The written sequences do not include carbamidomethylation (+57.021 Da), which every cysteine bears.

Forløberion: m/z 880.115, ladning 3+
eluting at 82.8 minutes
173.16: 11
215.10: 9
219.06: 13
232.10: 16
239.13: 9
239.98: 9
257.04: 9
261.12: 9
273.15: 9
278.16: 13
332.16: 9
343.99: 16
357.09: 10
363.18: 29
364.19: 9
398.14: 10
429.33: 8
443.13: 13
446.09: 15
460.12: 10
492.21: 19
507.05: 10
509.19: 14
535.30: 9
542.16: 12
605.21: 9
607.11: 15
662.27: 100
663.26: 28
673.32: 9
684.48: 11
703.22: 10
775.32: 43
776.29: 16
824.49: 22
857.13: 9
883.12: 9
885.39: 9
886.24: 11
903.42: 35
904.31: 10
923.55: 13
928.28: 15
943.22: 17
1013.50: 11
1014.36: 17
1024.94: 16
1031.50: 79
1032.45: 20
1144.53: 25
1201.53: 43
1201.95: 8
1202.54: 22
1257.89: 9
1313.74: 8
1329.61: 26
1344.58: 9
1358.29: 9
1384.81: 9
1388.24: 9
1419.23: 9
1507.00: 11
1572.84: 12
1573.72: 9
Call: GSQAFLVSIYNEQGIQQIGLEMGR
Reliability: 99%
Modifications: none; Elemental formula: C115H184N32O37S; Share of listed intensity explained: 56%; Measured neutral mass: 2637.323 Da
Peaks accounted for: 662.27 -> y6, 1031.50 -> y9, 1201.53 -> y11, 775.32 -> y7, 903.42 -> y8 or b9, 363.18 -> y3, 663.26 -> y6 isotope, 1329.61 -> y12, 1144.53 -> y10, 1032.45 -> y9 isotope, 492.21 -> y4, 232.10 -> y2, 776.29 -> y7 isotope, 343.99 -> b4, 923.55 -> b17-H2O 2+, 1572.84 -> y14, 1013.50 -> y9-H2O, 703.22 -> b7, 273.15 -> b3, 215.10 -> y2-NH3, 364.19 -> y3 isotope, 605.21 -> y5, 885.39 -> b9-H2O or y8-H2O, 1573.72 -> y14 isotope

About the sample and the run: Digestion protease: trypsin. The data were collected using HCD fragmentation. The fragment scans are low resolution (about ±0.5 m/z).